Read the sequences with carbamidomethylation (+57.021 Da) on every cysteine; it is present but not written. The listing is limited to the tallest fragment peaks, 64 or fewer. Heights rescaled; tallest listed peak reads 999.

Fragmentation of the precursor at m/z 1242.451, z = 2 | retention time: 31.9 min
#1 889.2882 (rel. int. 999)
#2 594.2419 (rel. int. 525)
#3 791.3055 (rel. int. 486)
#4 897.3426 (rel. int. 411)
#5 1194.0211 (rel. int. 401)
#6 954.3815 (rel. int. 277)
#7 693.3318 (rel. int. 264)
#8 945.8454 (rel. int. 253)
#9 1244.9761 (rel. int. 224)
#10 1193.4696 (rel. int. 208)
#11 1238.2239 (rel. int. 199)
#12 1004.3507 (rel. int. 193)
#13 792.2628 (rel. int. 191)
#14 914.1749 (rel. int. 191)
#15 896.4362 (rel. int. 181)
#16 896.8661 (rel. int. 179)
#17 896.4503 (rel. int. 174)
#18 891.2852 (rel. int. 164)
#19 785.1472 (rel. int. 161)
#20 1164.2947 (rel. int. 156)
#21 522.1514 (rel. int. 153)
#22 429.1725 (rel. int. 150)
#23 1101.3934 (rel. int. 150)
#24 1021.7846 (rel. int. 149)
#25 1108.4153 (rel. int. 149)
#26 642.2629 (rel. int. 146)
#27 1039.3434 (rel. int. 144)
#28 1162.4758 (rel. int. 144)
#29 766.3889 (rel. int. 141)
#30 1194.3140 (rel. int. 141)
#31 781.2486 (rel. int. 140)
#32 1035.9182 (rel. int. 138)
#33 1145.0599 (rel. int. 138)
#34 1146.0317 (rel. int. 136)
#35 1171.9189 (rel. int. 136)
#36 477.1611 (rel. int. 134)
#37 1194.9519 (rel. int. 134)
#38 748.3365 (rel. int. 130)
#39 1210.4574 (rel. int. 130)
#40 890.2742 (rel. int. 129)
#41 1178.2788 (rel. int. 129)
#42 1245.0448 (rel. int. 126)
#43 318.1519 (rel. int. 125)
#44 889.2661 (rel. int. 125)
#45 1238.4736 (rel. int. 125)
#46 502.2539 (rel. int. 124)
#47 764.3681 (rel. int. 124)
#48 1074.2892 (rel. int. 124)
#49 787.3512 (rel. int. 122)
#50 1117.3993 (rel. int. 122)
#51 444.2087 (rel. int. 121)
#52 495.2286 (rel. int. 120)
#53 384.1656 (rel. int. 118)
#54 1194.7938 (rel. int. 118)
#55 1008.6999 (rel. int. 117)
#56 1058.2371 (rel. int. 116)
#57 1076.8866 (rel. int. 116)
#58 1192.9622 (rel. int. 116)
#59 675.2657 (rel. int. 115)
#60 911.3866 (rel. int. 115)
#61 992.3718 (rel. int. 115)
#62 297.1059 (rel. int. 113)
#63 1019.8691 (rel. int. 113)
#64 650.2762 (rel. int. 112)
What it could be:
1. SEVYDPSDPTGSDSSAPGS(+79.97)S(+79.97)PER	tentative, 60%
2. another sequence or form	tentative, 40%
Precursor neutral mass: 2482.887 Da
Fragment matches:
889.2882 → y7+
594.2419 → b5+
791.3055 → y7-H3PO4+
954.3815 → y19-H3PO4++
945.8454 → y18++
1193.4696 → precursor-H3PO4++
896.8661 → y18-H3PO4++
1035.9182 → y20-H3PO4++
1238.4736 → y12-H3PO4+

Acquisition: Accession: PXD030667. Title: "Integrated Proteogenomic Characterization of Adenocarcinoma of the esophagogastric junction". Source species: Homo sapiens. Proteins were digested with trypsin. Acquired on autoflex.